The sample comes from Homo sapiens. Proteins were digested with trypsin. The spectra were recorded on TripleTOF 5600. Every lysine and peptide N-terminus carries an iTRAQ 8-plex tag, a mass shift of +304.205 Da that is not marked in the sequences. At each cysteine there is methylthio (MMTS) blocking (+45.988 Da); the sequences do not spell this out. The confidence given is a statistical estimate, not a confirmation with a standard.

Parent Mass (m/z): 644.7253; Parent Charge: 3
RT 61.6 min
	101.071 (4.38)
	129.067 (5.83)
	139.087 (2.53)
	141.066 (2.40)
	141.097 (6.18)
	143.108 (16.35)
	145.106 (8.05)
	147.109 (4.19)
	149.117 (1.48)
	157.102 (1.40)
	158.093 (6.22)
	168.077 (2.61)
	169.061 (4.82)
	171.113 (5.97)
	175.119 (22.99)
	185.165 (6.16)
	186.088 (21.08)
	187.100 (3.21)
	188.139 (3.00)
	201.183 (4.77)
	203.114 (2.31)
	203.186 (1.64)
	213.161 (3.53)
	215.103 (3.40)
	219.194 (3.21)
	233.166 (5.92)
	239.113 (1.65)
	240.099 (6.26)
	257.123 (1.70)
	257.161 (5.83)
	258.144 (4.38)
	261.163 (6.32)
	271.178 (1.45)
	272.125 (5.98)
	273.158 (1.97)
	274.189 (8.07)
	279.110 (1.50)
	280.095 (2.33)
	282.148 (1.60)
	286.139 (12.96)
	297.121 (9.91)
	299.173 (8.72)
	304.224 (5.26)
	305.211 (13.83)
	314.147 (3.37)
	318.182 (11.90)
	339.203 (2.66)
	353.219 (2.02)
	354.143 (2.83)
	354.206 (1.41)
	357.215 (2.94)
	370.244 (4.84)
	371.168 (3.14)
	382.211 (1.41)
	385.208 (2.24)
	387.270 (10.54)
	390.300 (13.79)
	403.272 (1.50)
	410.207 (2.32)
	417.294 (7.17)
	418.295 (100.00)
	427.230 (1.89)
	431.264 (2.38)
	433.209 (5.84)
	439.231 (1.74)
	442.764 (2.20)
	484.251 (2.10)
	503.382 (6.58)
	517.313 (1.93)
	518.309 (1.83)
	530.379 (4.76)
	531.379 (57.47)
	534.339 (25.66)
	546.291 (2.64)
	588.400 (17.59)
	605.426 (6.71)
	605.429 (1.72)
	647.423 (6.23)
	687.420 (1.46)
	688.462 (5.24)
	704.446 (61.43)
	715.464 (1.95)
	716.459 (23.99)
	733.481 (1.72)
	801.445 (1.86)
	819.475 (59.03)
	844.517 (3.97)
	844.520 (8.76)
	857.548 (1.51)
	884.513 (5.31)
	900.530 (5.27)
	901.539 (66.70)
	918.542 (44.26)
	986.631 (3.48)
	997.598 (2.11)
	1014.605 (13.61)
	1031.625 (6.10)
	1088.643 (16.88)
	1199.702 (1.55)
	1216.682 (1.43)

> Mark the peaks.
y1 at 175.12, y2 at 274.19, y3 at 387.27, y4 at 534.34, y5 at 647.42, y6 at 704.45, y7 at 819.48, y8 at 918.54, y9 at 1031.63, y10 at 1088.64, b1 at 418.30, b2 at 531.38, b3 at 588.40, b4 at 716.46, b5 at 844.52, b6 at 901.54, y1-NH3 at 158.09, y2-NH3 at 257.16, y3-NH3 at 370.24, y4-NH3 at 517.31, y6-NH3 at 687.42, y8-H2O at 900.53, b6-NH3 at 884.51, b7-NH3 at 997.60, a1 at 390.30, a2 at 503.38, a4 at 688.46, IG internal at 171.11, LV-CO internal at 185.17, GQ internal at 186.09, LV internal at 213.16, VD internal at 215.10, QQ internal at 257.12, VDG internal at 272.13, DGL internal at 286.14, IGQ internal at 299.17, GQQ internal at 314.15, GLF internal at 318.18, GQQG internal at 371.17, GLVD internal at 385.21, IGQQ internal at 427.23, GLFL internal at 431.26, DGLF internal at 433.21, Q immonium at 101.07, whole tag at 305.21

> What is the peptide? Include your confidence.
LIGQQGLVDGLFLVR - very high

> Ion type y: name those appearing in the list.
y1, y2, y3, y4, y5, y6, y7, y8, y9 and y10.

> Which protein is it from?
Growth factor receptor-bound protein 7 (GRB7, Q14451), residues 444 to 458.

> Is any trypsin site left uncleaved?
No missed sites.